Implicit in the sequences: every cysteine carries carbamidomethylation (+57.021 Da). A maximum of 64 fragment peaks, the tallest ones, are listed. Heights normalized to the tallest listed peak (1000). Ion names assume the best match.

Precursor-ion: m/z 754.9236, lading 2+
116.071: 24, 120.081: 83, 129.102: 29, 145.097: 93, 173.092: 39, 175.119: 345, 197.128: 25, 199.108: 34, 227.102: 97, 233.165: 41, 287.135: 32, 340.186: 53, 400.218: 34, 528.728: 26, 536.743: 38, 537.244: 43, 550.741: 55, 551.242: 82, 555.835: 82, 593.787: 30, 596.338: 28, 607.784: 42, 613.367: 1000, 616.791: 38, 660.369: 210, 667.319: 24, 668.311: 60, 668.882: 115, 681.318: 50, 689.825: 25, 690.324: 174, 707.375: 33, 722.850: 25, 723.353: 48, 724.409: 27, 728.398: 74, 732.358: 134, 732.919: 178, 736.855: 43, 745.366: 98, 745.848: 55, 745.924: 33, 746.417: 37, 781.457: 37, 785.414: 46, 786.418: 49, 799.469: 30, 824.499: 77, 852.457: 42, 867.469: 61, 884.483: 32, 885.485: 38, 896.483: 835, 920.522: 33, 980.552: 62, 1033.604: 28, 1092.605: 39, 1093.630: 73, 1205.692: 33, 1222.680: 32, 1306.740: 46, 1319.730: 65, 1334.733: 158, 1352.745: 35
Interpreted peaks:
y5: 613.367
b8: 896.483
y1: 175.119
y11-NH3++: 660.369
b12: 1334.733
y11++: 668.882
internal PE: 227.102
a2: 145.097
y9++: 555.835
y6: 728.398
y9-NH3: 1093.630
y11-NH3: 1319.730
y8-NH3: 980.552
y7-NH3: 867.469
internal PEL: 340.186
a12: 1306.740
b2: 173.092
b10: 1092.605
parent-NH3++: 746.417
b7: 781.457
internal PE-CO: 199.108
y3-NH3: 400.218
parent-H2O++: 745.924
b11: 1205.692
y2-NH3: 287.135
y10-NH3: 1222.680
y5-NH3: 596.338
internal PV: 197.128
Matches: {"TAPELLRDPVLER": "99%"}
Elemental formula: C66H113N19O21 | Calculated mass: 1507.8358 Da | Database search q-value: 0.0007 | Organism: Bos taurus | Observed mass: 1507.833 Da | Specificity: one end was not made by the enzyme | Order not shown by the fragments: T1-A2, P3-E4, L5-R7, P9-V10

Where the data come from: The sample comes from Bos taurus. Limited proteolysis coupled to mass spectrometry (LiP-MS) was used to map structural changes in the rod cyclic nucleotide-gated channel when it binds calmodulin, directly in native bovine rod outer segment membranes. Membrane suspensions were incubated with increasing amounts of calmodulin (0-3 ug) and briefly digested with proteinase K (LiP), or mock-treated with water as trypsin-only controls, in quadruplicates. Experimental condition: material: rod outer segment membranes. Protease for the digest: trypsin. Which instrument and fragmentation? Orbitrap Exploris 480 and HCD.